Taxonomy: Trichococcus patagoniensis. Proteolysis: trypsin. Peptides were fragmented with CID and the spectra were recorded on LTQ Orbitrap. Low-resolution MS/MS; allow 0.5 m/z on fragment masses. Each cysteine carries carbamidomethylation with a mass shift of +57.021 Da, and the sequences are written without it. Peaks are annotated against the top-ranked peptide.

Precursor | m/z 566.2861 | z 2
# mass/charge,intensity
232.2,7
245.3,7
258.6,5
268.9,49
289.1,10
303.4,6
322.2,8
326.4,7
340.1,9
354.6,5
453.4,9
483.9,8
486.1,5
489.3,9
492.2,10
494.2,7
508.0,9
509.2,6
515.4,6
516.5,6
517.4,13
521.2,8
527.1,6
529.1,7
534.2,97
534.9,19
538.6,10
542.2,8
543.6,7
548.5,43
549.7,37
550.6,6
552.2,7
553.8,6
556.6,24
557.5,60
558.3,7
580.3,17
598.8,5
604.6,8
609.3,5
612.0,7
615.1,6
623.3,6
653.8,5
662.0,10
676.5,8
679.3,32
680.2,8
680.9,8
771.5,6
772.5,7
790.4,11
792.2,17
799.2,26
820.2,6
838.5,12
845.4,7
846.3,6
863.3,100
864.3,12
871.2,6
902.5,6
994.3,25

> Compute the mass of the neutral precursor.
With 1.00728 as the proton mass, (m/z − 1.00728) × 2 = 1130.558 Da.

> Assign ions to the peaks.
580.3 y5
679.3 y6 +V
792.2 y7 +L
863.3 y8 +A
994.3 y9 +M
268.9 b2 +HM
340.1 b3 +A
453.4 b4 +L
552.2 b5 +V
623.3 b6 +A
838.5 b8 +NT
492.2 y4-NH3
845.4 y8-H2O
322.2 b3-H2O
534.2 b5-H2O
557.5 p-H2O++
680.2 y6 isotope
864.3 y8 isotope

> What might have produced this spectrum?
HMALVANTM(ox)K
Chance of being right: 0.99
Alternatives: -